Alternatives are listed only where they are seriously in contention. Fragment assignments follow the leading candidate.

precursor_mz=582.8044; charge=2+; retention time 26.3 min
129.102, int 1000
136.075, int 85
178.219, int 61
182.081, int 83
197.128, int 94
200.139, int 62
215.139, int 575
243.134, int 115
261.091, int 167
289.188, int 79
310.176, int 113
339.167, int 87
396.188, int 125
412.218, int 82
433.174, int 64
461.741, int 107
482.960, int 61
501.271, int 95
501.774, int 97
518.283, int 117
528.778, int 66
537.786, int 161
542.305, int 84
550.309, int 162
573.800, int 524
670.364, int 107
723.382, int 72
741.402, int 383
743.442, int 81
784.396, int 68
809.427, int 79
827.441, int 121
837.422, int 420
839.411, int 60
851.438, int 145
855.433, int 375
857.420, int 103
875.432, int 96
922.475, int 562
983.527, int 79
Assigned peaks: 182.08 is y(1) +Y | 310.18 is y(2) +K | 723.38 is y(6) | 851.44 is y(7) +Q | 922.48 is y(8) +A | 461.74 is y(8)(2+) | 518.28 is y(9)(2+) +I | 243.13 is b(2) +EI | 784.40 is b(7) | 855.43 is b(8) +A | 983.53 is b(9) +K | 837.42 is b(8)-18 | 215.14 is a(2) | 827.44 is a(8) | 573.80 is precursor-18(2+) | 200.14 is int AK | 136.08 is imm. Y
Proposed peptide: EIAQREGAKY (near certain, 99%)
Modified residues: none
Formula: C50H81N15O17
Monoisotopic mass: 1163.5935 Da
Share of listed intensity explained: 52%
Source protein: Argininosuccinate synthase (ASS1, P00966)
Residues: 104-113
Species: Homo sapiens
Order not shown by the fragments: R5-G7

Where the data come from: Material from Homo sapiens was analysed. The sample: extract: HLA-I bound peptides (immunoprecipitation). Protease digestion: not performed. Spectra were acquired by HCD fragmentation; the instrument was Orbitrap Fusion Lumos.